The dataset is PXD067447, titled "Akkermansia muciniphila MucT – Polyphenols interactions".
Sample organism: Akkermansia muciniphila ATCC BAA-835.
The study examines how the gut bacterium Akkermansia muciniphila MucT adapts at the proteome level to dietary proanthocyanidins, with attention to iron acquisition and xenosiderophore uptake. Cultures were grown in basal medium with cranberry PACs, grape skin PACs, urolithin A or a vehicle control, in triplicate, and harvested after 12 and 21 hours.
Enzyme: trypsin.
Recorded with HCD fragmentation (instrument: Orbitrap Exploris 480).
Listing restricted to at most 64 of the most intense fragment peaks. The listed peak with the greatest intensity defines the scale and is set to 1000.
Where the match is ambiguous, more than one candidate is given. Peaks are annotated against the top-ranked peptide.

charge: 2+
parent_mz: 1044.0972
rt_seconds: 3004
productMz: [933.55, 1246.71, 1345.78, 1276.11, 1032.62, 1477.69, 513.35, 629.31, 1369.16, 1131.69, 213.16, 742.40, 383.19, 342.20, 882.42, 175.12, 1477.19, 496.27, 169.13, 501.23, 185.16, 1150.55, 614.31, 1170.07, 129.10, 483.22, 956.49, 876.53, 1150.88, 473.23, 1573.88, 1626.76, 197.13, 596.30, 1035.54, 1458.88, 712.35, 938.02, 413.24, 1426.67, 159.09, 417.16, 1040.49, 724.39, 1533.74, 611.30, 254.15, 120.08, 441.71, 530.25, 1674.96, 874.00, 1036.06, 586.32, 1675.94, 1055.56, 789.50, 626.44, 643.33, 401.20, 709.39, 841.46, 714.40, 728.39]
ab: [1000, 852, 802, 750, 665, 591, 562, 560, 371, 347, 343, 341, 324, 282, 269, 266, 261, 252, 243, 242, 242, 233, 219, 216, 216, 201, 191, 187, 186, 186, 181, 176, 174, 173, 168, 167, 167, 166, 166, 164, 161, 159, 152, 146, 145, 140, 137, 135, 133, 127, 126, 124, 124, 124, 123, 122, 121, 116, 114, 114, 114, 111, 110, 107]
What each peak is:
175.12,y1+
513.35,y4+
626.44,y5+
789.50,y6+
876.53,y7+
933.55,y8+
1032.62,y9+
1131.69,y10+
1246.71,y11+
1345.78,y12+
1458.88,y13+
1573.88,y14+
938.02,y17++
213.16,b2+
342.20,b3+
413.24,b4+
629.31,b6+
742.40,b7+
841.46,b8+
956.49,b9+
1055.56,b10+
496.27,b5-H2O+
611.30,b6-H2O+
724.39,b7-H2O+
185.16,a2+
401.20,int ATDI
417.16,int EATD
Best candidate: VLEATDIVDVVGSYLPLKR
Estimated confidence: high, 99%
Other contenders: none close
Precursor error: +6.0 ppm
Bonds covered: 15 of 18
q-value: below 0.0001
Taxon: Akkermansia muciniphila
Neutral mass: 2086.180 Da
Probable second peptide in the scan: TGGEGVILPVGEITDWPDIEFRGTVEGFYGTPWSHEAR [z=4] - b6+ 501.23, b7+ 614.31, y7+ 882.42, y9+ 1040.49